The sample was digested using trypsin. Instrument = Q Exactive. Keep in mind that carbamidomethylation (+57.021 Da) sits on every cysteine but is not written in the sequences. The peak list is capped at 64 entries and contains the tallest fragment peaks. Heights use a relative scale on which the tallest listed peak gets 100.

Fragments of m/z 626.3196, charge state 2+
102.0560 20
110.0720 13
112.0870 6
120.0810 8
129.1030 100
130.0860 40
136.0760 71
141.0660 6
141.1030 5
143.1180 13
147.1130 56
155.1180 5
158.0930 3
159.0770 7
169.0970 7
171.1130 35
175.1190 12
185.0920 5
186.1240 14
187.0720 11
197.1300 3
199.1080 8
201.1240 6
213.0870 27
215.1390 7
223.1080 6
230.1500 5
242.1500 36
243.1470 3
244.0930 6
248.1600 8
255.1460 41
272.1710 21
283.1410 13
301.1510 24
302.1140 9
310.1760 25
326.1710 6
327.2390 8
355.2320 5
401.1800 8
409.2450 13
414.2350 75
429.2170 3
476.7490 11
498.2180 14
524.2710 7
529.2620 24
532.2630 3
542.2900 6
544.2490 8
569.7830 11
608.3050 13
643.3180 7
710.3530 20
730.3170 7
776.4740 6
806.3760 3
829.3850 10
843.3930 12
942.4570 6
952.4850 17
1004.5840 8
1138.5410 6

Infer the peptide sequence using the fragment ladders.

The precursor, m/z 626.3196 with charge state 2+, has neutral mass 1250.625 Da.

With water plus a proton (19.018) as the starting point, the y ladder from the C-terminus reads:
y1 147.1130: +128.0952 = K
y2 310.1760: +163.0630 = Y
y3 409.2450: +99.0690 = V
y4 524.2710: +115.0260 = D
y5 710.3530: +186.0820 = W
y 952.4850: +242.1320 = a gap that may be E + L/I, or K + N (this step gives no order)
y 1138.5410: +186.0560 = a gap that may be A + D, or E + G (this step gives no order)
Mass difference, last y ion to MH+: 113.09 = L/I

b series, N-terminal end first, starting from the mass of a proton (1.007):
b2 171.1130: +170.1057 = a gap that may be A + V, or G + L/I (this step gives no order)
b 542.2900: +371.1770 = unidentified residues
b 843.3930: +301.1030 = a gap that may be D + W (this step gives no order)
b 942.4570: +99.0640 = V
Step from the final b ion to the whole peptide (MH+ - H2O): 291.16 = a gap that may be K + Y (this step gives no order)

From b 171.1130, y 1138.5410 and the neutral mass: 57.01 = G
From b 171.1130, y 952.4850 and the neutral mass: 129.04 = E

These singly charged ions give only part of the sequence: LGE<gap 242.1320>WDVYK. L = Leu or Ile.

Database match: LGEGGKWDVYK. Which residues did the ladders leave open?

GGK weighs 242.138, for the gap of 242.1320.
Its calculated mass is 1250.630 Da, and the precursor gives 1250.625.

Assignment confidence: firm, 99%
Peak assignments: imm E = 102.0560, y1-H2O = 129.1030, y1-NH3 = 130.0860, imm Y = 136.0760, a2 = 143.1180, y1 = 147.1130, b2 = 171.1130, int. GGK = 243.1470, int. GEG = 244.0930, y2 = 310.1760, int. WDV = 401.1800, y3 = 409.2450, y8^2+ = 476.7490, y4 = 524.2710, y9-H2O^2+ = 532.2630, b6 = 542.2900, y10^2+ = 569.7830, y5 = 710.3530, b8 = 843.3930, b9 = 942.4570, y8 = 952.4850, y10 = 1138.5410